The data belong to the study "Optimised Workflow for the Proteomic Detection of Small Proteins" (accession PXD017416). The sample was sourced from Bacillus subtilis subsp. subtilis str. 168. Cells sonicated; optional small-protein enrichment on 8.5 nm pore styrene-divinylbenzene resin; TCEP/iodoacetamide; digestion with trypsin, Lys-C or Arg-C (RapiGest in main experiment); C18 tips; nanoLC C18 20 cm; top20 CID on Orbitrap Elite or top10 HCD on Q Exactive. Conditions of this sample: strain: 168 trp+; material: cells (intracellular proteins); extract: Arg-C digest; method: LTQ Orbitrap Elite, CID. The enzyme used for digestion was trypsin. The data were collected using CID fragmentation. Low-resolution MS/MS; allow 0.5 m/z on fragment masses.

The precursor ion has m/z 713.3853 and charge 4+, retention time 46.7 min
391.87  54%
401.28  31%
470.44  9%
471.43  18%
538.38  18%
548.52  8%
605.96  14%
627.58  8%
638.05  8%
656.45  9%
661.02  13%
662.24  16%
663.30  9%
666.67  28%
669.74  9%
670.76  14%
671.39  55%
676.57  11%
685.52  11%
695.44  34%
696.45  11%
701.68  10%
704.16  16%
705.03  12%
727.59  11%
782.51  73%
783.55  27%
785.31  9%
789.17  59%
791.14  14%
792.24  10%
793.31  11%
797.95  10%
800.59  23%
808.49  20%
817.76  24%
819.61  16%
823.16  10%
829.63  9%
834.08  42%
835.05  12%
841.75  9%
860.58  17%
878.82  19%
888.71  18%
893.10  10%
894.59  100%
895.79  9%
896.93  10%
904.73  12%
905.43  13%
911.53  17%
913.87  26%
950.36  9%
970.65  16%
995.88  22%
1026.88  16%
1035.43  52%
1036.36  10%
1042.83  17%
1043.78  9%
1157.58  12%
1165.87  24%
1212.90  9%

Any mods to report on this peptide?
No reportable modification.

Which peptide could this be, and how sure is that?
AVTNTPIKFAGLGEKLDALEPFHPER (almost certain, 99%)

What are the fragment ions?
894.59 y(24)+++ or y(7)-NH3, 782.51 y(6), 789.17 y(21)+++, 391.87 y(6)++, 1035.43 b(20)++, 401.28 y(3), 783.55 y(6) 13C, 808.49 b(8)-NH3, 878.82 b(17)++, 538.38 y(4), 911.53 y(7), 819.61 y(14)++, 970.65 b(19)++, 791.14 y(13)++, 904.73 y(16)++, 1157.58 b(22)++, 685.52 y(5)